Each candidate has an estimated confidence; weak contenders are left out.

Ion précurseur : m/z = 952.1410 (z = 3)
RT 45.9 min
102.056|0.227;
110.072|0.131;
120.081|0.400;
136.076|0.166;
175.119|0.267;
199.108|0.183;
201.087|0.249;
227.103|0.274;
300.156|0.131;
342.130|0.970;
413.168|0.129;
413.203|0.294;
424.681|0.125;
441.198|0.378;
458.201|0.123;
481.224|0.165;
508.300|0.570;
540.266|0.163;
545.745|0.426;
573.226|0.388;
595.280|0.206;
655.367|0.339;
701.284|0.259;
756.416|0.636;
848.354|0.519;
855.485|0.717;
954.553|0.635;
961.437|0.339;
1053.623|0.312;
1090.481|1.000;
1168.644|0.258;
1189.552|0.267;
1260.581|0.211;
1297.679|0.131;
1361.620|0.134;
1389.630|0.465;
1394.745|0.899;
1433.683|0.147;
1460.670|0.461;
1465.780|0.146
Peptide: REGDDQFLEVAEAPEDVVVTFPVHR
Reliability: confident
Next best: none in contention
Elemental formula: C126H192N34O42
Calculated mass: 2853.3933 Da
Precursor error: +2.7 ppm
Intensity explained: 94%
Bond coverage: 18 of 24
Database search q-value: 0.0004
Protein: Alpha-1-B glycoprotein (A1BG, F6VJR6)
Residues: 155-179
Taxon: Equus caballus
Order not shown by the fragments: R1-D4, P14-E15, P22-H24
Annotated peaks:
102.056 → immonium E
110.072 → immonium H
120.081 → immonium F
175.119 → y1
199.108 → int. PE-CO
201.087 → int. AE
227.103 → int. PE
300.156 → int. EVA
342.130 → int. PED
413.168 → int. APED
424.681 → b7²⁺
441.198 → int. PEDV
458.201 → b4
481.224 → b8²⁺
508.300 → y4
540.266 → int. PEDVV
545.745 → b9²⁺
573.226 → b5
595.280 → b10²⁺
655.367 → y5
701.284 → b6
756.416 → y6
848.354 → b7
855.485 → y7
954.553 → y8
961.437 → b8
1053.623 → y9
1090.481 → b9
1168.644 → y10
1189.552 → b10
1260.581 → b11
1389.630 → b12
1394.745 → y12
1460.670 → b13
1465.780 → y13

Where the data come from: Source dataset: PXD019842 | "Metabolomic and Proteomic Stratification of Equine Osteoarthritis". Derived from Equus caballus. Experimental condition: material: synovial fluid; extract: native (no depletion). Protease used: trypsin. Data acquired on Q Exactive.